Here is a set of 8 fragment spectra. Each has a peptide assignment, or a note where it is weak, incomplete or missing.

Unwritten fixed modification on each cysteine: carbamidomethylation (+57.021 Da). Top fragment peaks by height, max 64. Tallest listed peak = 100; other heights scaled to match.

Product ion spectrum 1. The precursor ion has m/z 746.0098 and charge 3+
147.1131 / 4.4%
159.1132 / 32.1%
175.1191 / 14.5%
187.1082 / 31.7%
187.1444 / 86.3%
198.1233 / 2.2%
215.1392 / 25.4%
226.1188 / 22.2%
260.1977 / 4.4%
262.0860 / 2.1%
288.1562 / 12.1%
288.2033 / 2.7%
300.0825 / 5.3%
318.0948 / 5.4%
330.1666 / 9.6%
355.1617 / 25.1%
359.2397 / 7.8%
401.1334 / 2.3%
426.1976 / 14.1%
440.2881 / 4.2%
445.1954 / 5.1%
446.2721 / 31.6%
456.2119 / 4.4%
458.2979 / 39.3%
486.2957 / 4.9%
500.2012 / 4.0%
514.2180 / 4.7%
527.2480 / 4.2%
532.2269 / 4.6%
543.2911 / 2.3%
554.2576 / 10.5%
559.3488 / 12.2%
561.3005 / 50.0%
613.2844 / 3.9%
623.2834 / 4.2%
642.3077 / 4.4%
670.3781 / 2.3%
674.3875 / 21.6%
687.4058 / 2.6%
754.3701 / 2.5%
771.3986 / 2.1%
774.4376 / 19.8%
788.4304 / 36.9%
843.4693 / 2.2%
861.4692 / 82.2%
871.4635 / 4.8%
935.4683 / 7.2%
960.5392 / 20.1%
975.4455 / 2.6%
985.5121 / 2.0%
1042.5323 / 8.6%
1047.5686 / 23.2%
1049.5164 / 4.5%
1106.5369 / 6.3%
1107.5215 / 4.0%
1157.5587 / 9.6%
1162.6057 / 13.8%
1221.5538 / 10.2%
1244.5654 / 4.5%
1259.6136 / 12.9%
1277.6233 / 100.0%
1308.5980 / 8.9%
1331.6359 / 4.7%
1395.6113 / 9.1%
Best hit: SVTPQEAQSSN(+0.98)GNM(+15.99)NLDSAIR
ID confidence: 95%
Residues whose order the peaks leave open: S1-V2, P4-E6, A7-Q8
Marked peaks: a2 at 159.1132, y1 at 175.1191, b2 at 187.1082, b3 at 288.1562, y2 at 288.2033, internal PQE at 355.1617, y3 at 359.2397, internal PQEA at 426.1976, y4 at 446.2721, internal TPQE at 456.2119, y5-H2O at 543.2911, internal PQEAQ at 554.2576, y5 at 561.3005, b6 at 642.3077, y6 at 674.3875, y7-NH3 at 771.3986, y7 at 788.4304, y8-CH4SO at 871.4635, y8 at 935.4683, y9-CH4SO at 985.5121, y10-CH4SO at 1042.5323, y9 at 1049.5164, y10 at 1106.5369, y11-CH4SO at 1157.5587, y11 at 1221.5538, y12 at 1308.5980, y13 at 1395.6113

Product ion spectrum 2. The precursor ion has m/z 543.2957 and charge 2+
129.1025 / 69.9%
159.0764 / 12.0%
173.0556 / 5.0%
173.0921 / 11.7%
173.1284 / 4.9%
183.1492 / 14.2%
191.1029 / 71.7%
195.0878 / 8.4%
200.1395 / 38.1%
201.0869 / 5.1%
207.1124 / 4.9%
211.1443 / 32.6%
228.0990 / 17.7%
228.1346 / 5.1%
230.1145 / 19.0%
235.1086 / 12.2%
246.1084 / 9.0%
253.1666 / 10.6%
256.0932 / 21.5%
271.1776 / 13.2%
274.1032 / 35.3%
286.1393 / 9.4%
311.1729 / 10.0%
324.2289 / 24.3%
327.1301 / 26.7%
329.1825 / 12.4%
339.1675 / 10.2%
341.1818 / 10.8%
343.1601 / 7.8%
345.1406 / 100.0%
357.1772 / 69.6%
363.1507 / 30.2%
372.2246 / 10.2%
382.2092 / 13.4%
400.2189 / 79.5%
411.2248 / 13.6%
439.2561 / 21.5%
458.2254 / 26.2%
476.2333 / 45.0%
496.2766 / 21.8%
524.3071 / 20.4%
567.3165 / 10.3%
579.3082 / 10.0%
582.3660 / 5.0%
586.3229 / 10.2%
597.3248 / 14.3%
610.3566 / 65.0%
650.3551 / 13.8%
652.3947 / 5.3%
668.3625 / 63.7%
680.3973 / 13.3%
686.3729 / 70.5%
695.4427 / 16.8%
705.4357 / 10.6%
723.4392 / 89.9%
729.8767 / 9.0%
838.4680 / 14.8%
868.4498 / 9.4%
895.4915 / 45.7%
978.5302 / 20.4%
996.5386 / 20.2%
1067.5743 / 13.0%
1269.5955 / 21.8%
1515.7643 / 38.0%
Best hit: AKAEPLLN(+0.98)GTA
ID confidence: 99%
Residues whose order the peaks leave open: A1-K2, P5-L6
Marked peaks: internal GT at 159.0764, internal N(+0.98)G at 173.0556, y2-H2O at 173.0921, internal PL-CO at 183.1492, y2 at 191.1029, b2 at 200.1395, internal AE at 201.0869, internal PL at 211.1443, y3-H2O at 230.1145, b3-H2O at 253.1666, internal N(+0.98)GT-H2O at 256.0932, b3 at 271.1776, internal N(+0.98)GT at 274.1032, internal LN(+0.98)G at 286.1393, internal KAE-H2O at 311.1729, internal PLL at 324.2289, internal KAE at 329.1825, y4-H2O at 345.1406, y4 at 363.1507, a4 at 372.2246, b4-H2O at 382.2092, b4 at 400.2189, b8-NH3++ at 411.2248, internal PLLN(+0.98) at 439.2561, y5-H2O at 458.2254, y5 at 476.2333, internal PLLN(+0.98)G at 496.2766, a6 at 582.3660, internal PLLN(+0.98)GT at 597.3248, b6 at 610.3566, y7-H2O at 668.3625, y7 at 686.3729, a7 at 695.4427, b7-H2O at 705.4357, b7 at 723.4392, b8 at 838.4680, y9-H2O at 868.4498, b9 at 895.4915, b10-H2O at 978.5302, b10 at 996.5386

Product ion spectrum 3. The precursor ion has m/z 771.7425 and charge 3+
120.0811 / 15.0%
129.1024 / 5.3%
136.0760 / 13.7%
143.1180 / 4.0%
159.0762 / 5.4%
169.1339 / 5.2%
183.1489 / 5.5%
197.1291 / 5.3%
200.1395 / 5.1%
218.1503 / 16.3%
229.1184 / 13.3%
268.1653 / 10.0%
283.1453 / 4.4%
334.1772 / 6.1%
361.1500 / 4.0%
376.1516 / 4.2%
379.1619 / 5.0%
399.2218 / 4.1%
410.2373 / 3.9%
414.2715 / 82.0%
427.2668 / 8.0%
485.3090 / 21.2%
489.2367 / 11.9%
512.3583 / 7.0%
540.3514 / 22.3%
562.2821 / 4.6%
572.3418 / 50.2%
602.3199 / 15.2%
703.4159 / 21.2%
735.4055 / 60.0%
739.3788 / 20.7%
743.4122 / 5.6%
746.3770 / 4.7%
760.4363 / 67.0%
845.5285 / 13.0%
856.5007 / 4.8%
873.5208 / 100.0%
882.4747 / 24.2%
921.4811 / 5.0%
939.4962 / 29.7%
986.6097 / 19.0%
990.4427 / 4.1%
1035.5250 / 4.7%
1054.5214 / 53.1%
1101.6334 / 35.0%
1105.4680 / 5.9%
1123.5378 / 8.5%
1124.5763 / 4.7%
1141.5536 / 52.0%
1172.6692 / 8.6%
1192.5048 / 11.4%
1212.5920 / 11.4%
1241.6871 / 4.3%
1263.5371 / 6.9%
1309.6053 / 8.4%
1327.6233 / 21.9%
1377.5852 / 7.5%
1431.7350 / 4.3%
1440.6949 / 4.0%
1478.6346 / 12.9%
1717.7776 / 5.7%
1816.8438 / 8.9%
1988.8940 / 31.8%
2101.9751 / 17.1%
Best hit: KANLLYGIIDASN(+0.98)GFYSAPVAK
ID confidence: 99%
Residues whose order the peaks leave open: K1-A2, N3-L4, P19-V20, A21-K22
Marked peaks: Imm-F at 120.0811, y1-H2O at 129.1024, Imm-Y at 136.0760, internal AS at 159.0762, internal PV-CO at 169.1339, internal PV at 197.1291, b2 at 200.1395, y2 at 218.1503, internal ID at 229.1184, internal APV at 268.1653, internal LYG at 334.1772, internal GIID at 399.2218, b4-NH3 at 410.2373, y4 at 414.2715, b4 at 427.2668, y5 at 485.3090, a5 at 512.3583, b5 at 540.3514, y6 at 572.3418, b6 at 703.4159, y7 at 735.4055, b7-NH3 at 743.4122, b7 at 760.4363, a8 at 845.5285, b8-NH3 at 856.5007, b8 at 873.5208, y8 at 882.4747, y9-H2O at 921.4811, y9 at 939.4962, b9 at 986.6097, y10 at 1054.5214, b10 at 1101.6334, y11-H2O at 1123.5378, y11 at 1141.5536, b11 at 1172.6692, y12 at 1212.5920, b12-H2O at 1241.6871, y13-H2O at 1309.6053, y13 at 1327.6233, y14 at 1440.6949

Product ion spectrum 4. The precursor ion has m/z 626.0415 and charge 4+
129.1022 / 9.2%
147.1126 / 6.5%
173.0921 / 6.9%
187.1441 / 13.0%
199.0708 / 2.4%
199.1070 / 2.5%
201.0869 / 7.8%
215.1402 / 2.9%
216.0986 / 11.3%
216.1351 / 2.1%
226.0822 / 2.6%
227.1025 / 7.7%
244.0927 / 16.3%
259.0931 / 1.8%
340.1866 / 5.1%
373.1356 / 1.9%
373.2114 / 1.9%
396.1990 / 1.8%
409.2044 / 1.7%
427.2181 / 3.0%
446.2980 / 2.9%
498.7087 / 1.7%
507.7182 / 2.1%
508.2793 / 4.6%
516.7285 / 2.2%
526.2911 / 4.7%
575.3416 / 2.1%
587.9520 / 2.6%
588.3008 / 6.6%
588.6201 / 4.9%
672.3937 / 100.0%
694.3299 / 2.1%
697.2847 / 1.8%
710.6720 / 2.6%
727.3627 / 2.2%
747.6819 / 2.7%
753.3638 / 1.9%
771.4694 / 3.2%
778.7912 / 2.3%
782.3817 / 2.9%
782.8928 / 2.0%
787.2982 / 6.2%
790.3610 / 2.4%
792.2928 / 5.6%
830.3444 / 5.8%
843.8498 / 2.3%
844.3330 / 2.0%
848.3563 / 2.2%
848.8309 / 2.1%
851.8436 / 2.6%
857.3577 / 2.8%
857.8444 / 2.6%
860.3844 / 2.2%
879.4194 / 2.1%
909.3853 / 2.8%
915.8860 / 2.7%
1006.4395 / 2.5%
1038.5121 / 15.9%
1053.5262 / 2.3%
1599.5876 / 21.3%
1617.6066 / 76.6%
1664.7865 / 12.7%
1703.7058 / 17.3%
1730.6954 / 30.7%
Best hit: NEESKEETTAETTEIVPEISVK plus a calcium ion in place of two protons (+37.947 Da), site not determined
ID confidence: 40%
Marked peaks: y1-H2O at 129.1022, y1 at 147.1126, internal TA at 173.0921, internal PE-CO at 199.1070, y4-NH3++ at 215.1402, a2 at 216.0986, internal SK at 216.1351, b2-H2O at 226.0822, internal PE at 227.1025, b2 at 244.0927, internal EE at 259.0931, internal PEI at 340.1866, b3 at 373.1356, internal PEIS at 427.2181, y4 at 446.2980, internal PEISV at 526.2911, y5 at 575.3416, y6 at 672.3937, y13++ at 727.3627, y20+++ at 753.3638, y7 at 771.4694, b14-H2O at 1599.5876, b14 at 1617.6066, b15 at 1730.6954

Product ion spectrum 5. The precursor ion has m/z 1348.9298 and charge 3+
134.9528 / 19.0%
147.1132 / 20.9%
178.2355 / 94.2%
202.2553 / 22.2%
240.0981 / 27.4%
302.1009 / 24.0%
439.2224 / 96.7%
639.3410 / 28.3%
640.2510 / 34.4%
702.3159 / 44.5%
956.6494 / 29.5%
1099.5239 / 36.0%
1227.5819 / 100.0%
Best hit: EQDGEVLPMGSTVEMLSTENPDNDEVEETTQSIYEK as its M+1 isotope
ID confidence: 60%
Marked peaks: y1 at 147.1132, b2-H2O at 240.0981, internal DGE at 302.1009, y3 at 439.2224, y5 at 639.3410, b6-H2O at 640.2510, y10 at 1227.5819

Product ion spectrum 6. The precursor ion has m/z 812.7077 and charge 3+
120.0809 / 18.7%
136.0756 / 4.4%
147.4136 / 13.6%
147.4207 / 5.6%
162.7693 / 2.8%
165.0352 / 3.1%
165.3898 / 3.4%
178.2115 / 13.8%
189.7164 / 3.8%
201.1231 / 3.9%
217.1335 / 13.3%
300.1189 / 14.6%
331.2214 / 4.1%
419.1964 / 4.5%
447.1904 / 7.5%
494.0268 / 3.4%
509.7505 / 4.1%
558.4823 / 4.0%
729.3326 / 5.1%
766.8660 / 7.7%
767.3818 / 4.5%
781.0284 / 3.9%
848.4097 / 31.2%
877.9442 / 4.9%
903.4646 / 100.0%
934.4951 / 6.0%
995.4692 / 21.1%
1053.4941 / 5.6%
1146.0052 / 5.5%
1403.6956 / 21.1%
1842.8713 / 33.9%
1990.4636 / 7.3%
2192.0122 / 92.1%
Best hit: FPSDFFYEGSLQN(+0.98)GVSAEERR
ID confidence: 90%
Residues whose order the peaks leave open: F1-P2, S3-D4, G9-Q12, G14-E19
Marked peaks: Imm-F at 120.0809, Imm-Y at 136.0756, internal SL at 201.1231, a2 at 217.1335, internal PSD at 300.1189, y2 at 331.2214, a4 at 419.1964, b4 at 447.1904, y9++ at 509.7505, y14++ at 766.8660, y15++ at 848.4097, y8 at 903.4646, y17++ at 995.4692, y13 at 1403.6956, y16 at 1842.8713, y19 at 2192.0122

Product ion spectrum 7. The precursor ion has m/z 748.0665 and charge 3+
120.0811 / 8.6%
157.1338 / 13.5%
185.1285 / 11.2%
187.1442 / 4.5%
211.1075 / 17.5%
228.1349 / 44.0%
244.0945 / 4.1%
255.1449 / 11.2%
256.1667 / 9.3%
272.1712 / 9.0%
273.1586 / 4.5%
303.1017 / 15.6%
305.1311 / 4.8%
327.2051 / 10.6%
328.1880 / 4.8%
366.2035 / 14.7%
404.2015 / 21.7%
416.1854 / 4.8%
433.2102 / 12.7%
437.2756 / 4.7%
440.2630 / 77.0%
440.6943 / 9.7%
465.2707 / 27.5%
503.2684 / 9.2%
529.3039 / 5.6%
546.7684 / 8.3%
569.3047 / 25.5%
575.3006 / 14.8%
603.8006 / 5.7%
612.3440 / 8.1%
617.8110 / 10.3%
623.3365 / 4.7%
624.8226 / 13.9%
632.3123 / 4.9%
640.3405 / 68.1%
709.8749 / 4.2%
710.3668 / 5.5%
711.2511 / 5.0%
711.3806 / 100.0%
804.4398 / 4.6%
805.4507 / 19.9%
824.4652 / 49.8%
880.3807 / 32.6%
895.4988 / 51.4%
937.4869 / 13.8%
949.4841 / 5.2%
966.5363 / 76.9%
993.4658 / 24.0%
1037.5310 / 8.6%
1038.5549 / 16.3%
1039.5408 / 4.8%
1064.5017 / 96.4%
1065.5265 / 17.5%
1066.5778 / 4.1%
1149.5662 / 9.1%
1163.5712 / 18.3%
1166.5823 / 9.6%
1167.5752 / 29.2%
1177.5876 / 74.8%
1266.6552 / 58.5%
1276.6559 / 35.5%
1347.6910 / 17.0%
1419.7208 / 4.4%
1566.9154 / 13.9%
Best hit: ALPHSN(+0.98)SLQDLVAALAAEPAPR
ID confidence: 80%
Runners-up: ALPHSNSLQ(+0.98)DLVAALAAEPAPR (confidence 10%)
Marked peaks (best match): a2 at 157.1338, b2 at 185.1285, internal QD at 244.0945, y2-NH3 at 255.1449, internal AAL at 256.1667, y2 at 272.1712, internal AALA at 327.2051, internal DLV at 328.1880, y4 at 440.2630, y5 at 569.3047, y6 at 640.3405, b14++ at 709.8749, y7 at 711.3806, y8 at 824.4652, y9 at 895.4988, b9 at 949.4841, y10 at 966.5363, b10 at 1064.5017, b11 at 1177.5876, b12 at 1276.6559, b13 at 1347.6910

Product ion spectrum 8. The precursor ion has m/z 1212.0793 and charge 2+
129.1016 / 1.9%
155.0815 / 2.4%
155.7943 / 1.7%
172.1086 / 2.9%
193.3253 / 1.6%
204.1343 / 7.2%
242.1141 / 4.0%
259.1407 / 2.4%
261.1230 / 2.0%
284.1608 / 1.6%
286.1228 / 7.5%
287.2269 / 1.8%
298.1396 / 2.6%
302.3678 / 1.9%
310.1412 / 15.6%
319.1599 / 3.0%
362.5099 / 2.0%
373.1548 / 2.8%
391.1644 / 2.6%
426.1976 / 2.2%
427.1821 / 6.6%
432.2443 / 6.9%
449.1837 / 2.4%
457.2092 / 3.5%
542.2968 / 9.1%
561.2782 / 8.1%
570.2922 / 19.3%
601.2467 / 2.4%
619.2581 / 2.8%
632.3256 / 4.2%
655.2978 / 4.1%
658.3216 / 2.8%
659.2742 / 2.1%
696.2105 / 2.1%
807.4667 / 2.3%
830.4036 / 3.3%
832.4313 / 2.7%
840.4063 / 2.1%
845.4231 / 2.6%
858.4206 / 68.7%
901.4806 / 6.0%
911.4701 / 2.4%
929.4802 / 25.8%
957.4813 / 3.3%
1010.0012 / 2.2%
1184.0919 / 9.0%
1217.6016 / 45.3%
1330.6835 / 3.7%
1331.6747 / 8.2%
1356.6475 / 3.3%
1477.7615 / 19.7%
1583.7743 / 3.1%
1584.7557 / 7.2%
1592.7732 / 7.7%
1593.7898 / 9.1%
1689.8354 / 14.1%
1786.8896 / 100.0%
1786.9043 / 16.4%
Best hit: YTSPGMPPN(+0.98)FLPYVPEAELDGK
ID confidence: 98%
Residues whose order the peaks leave open: Y1-M6, P12-Y13, P15-E16, G21-K22
Marked peaks: y1-H2O at 129.1016, internal PG at 155.0815, y2 at 204.1343, internal SPG at 242.1141, internal PY at 261.1230, internal PGM at 286.1228, internal PEA at 298.1396, internal PPN(+0.98) at 310.1412, y3 at 319.1599, internal SPGM at 373.1548, internal PEAE at 427.1821, y4 at 432.2443, internal PPN(+0.98)F at 457.2092, y5 at 561.2782, internal PPN(+0.98)FL at 570.2922, b6-H2O at 619.2581, y6 at 632.3256, y8-H2O at 840.4063, y15++ at 845.4231, y8 at 858.4206, y9 at 957.4813, y11 at 1217.6016, y12 at 1330.6835, y13 at 1477.7615, y14 at 1592.7732, y14 isotope at 1593.7898, y15 at 1689.8354, y16 at 1786.8896

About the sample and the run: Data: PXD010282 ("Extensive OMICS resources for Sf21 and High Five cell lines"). Species listed for the study: Spodoptera frugiperda and Trichoplusia ni. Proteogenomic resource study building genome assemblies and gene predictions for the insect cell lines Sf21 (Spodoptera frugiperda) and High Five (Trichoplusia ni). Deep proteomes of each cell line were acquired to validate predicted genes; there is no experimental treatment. Digestion was done with trypsin. The software merged each recognised isotope cluster into one peak at charge 1.